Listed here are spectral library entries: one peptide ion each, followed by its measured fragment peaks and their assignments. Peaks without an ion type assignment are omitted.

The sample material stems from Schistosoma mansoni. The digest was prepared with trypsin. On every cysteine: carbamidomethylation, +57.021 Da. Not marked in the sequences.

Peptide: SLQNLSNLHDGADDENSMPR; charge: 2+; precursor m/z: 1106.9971
173.129 29 a2
175.119 38 y1
200.139 9 int(NL-28)
201.123 20 b2
202.082 7 int(SN)
225.097 6 int(HD-28)
226.082 5 int(EN-18)
228.133 6 int(NL)
243.109 26 int(QN)
244.091 6 int(EN)
253.092 6 int(HD)
255.144 13 y2-17
272.171 35 y2
311.171 8 b3-18
315.166 14 int(NLS)
329.181 16 b3
403.212 6 y3
426.201 7 b4-17
443.224 30 b4
490.241 12 y4
556.306 24 b5
604.284 21 y5
672.270 5 y12^2
715.308 7 y6-18
733.327 84 y6
848.359 59 y7
870.460 6 b8
1034.432 7 y9
1074.425 8 y10-17
1091.440 100 y10
1206.465 54 y11
1343.522 29 y12
1657.708 15 y15
Conf.: 99%

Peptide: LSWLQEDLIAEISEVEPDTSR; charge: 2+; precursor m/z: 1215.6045
363.198 15 y3
369.192 23 b3-18
387.203 6 b3
575.279 63 y5
704.321 14 y6
803.387 19 y7
1019.457 48 y9
1132.541 40 y10
1261.582 37 y11
1332.633 100 y12
1445.697 48 y13
1558.799 12 y14
1912.907 13 y17-18
Conf.: 99%